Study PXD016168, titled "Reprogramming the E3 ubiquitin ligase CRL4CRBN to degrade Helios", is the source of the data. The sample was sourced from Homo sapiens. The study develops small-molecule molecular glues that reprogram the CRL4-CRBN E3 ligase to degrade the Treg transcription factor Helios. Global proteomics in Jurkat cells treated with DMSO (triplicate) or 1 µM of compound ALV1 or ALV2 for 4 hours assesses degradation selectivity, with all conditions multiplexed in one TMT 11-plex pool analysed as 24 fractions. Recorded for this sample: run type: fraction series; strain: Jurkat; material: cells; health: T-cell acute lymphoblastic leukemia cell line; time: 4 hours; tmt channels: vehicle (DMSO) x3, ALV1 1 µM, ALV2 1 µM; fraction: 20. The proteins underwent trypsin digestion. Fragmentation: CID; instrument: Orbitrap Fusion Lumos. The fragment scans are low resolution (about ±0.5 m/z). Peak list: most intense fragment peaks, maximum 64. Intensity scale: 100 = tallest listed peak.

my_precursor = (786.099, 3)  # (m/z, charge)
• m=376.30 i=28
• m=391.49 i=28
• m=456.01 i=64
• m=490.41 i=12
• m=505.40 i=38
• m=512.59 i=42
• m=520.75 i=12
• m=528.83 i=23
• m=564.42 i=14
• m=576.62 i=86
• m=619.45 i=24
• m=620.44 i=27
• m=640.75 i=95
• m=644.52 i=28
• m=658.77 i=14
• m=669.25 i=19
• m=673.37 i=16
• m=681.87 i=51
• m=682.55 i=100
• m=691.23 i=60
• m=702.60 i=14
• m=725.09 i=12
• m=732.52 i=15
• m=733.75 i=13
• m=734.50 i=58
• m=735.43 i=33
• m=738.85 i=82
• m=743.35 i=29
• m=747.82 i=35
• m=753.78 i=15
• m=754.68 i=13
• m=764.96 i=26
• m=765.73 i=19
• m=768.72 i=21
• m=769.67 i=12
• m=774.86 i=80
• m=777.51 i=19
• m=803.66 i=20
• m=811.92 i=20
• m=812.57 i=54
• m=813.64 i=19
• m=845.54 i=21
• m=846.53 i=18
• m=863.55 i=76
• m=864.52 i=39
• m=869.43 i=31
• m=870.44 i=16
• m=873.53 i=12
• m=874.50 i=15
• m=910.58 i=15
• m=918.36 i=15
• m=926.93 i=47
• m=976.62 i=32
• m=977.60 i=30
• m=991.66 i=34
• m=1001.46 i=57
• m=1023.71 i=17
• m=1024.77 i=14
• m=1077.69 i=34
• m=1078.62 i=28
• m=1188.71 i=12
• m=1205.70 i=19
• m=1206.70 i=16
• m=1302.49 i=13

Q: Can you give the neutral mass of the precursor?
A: First m/z − 1.00728, then × 3: 2355.275 Da.

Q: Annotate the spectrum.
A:
* 376.30 = y1 +K[TMT6plex]
* 505.40 = y2 +E
* 620.44 = y3 +D
* 734.50 = y4 +N
* 863.55 = y5 +E
* 976.62 = y6 +L
* 1077.69 = y7 +T
* 1205.70 = y8 +Q
* 644.52 = b4
* 391.49 = b5 2+ +H
* 910.58 = b6 +E
* 456.01 = b6 2+
* 1023.71 = b7 +L
* 512.59 = b7 2+
* 576.62 = b8 2+ +Q
* 640.75 = b9 2+ +Q
* 691.23 = b10 2+ +T
* 747.82 = b11 2+ +L
* 811.92 = b12 2+ +E
* 869.43 = b13 2+ +N
* 926.93 = b14 2+ +D
* 845.54 = y5-H2O
* 1188.71 = y8-NH3
* 735.43 = y4 isotope
* 864.52 = y5 isotope
* 1024.77 = b7 isotope
* 1078.62 = y7 isotope
* 1206.70 = y8 isotope

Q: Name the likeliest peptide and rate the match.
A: [TMT6plex]-LSTIHELQQTLENDEK[TMT6plex], 0.99

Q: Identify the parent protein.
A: THO complex subunit 7 (THOC7, Q6I9Y2), residues 171 to 186.

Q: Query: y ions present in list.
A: y1, y2, y3, y4, y5, y6, y7 and y8.